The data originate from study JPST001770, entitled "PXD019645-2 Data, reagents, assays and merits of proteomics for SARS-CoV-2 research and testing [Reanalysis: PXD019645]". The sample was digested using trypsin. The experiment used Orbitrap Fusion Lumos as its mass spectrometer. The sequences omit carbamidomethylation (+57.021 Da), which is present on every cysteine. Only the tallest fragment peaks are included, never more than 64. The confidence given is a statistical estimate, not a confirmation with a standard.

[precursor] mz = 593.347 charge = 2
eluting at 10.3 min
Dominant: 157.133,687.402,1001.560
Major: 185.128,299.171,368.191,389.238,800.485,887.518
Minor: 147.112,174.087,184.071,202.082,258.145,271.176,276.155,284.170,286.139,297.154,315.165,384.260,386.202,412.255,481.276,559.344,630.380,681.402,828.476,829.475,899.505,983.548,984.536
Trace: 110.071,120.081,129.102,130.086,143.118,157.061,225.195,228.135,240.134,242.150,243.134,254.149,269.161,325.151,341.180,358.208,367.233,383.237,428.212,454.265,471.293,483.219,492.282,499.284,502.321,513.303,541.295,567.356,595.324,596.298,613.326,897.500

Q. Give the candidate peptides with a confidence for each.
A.
#1 AINSLGAGIIEK - 99%

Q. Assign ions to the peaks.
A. 147.11 is y1 +K, 276.16 is y2 +E, 389.24 is y3 +I, 502.32 is y4 +I, 559.34 is y5 +G, 630.38 is y6 +A, 687.40 is y7 +G, 800.49 is y8 +L, 887.52 is y9 +S, 1001.56 is y10 +N, 185.13 is b2 +AI, 299.17 is b3 +N, 386.20 is b4 +S, 499.28 is b5 +L, 129.10 is y1-H2O, 130.09 is y1-NH3, 258.15 is y2-H2O, 983.55 is y10-H2O, 984.54 is y10-NH3, 492.28 is y10-H2O^2, 368.19 is b4-H2O, 481.28 is b5-H2O, 157.13 is a2, 271.18 is a3, 358.21 is a4, 471.29 is a5, 174.09 is int NS-CO, 184.07 is int NS-H2O, 202.08 is int NS, 228.14 is int IN, 242.15 is int LGA, 243.13 is int IE, 297.15 is int INS-H2O, 315.17 is int INS